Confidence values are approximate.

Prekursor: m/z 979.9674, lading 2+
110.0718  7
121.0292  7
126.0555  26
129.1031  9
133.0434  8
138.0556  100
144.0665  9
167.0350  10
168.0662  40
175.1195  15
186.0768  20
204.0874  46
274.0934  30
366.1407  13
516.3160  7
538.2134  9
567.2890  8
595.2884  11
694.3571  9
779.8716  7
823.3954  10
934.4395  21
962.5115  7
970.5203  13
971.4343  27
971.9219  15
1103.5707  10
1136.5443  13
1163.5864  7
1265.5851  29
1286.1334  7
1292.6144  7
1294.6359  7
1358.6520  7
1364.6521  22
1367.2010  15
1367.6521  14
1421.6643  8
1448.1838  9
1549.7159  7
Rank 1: LAESH[Carbamidomethyl]VESASNMEQLTR
Posterior probability: 40%
Runners-up: none found
Precursor neutral mass: 1957.920 Da
Ions assigned: 110.0718 -> immonium H, 175.1195 -> y1, 567.2890 -> a5, 595.2884 -> b5, 694.3571 -> b6, 779.8716 -> y13++, 823.3954 -> b7, 1136.5443 -> y10, 1265.5851 -> y11, 1364.6521 -> y12

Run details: The sample was taken from Homo sapiens. The proteins underwent trypsin digestion. Measured on Q Exactive HF.